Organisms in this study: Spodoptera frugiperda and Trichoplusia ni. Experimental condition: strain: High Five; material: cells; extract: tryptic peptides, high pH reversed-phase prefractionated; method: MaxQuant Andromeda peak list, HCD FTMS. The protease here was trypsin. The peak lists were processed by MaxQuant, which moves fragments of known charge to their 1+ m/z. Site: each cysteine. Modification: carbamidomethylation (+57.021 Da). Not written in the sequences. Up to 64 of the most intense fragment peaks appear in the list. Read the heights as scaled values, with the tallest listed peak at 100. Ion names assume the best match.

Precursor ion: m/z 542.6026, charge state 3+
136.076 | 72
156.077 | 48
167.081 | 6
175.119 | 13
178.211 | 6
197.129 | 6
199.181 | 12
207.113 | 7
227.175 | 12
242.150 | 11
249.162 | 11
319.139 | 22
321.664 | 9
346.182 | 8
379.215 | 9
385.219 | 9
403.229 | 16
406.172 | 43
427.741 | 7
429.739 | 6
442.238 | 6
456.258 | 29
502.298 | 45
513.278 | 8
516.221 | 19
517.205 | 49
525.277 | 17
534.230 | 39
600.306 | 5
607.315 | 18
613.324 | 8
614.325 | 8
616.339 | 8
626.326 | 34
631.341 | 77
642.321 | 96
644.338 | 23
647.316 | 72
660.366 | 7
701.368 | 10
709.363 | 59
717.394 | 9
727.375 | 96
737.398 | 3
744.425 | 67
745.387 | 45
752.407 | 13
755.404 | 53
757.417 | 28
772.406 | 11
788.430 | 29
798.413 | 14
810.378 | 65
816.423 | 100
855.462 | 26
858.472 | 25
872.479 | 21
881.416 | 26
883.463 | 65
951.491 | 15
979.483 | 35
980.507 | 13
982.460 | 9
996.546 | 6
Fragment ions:
- 136.076: imm(Y)
- 156.077: y1
- 242.150: internal LQ
- 319.139: y2
- 385.219: b3
- 406.172: y3
- 456.258: b4
- 516.221: y4-H2O
- 517.205: y4-NH3
- 525.277: b5-H2O
- 534.230: y4
- 616.339: a6
- 626.326: b6-H2O
- 644.338: b6
- 647.316: y5
- 717.394: a7
- 727.375: b7-H2O
- 745.387: b7
- 788.430: a8
- 798.413: b8-H2O
- 810.378: y6
- 816.423: b8
- 881.416: y7
- 951.491: a9
- 979.483: b9
- 982.460: y8
Peptide: RDLASTTAYLQSYH
Certainty: 99%
PTMs: none
Formula: C71H108N20O24
Theoretical neutral mass: 1624.7845 Da
Explained intensity: 54%
Bond coverage: 10 of 13
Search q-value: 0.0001
Protein: Aminopeptidase (LOC113501529, A0A7E5WDK4)
Residues: 936-949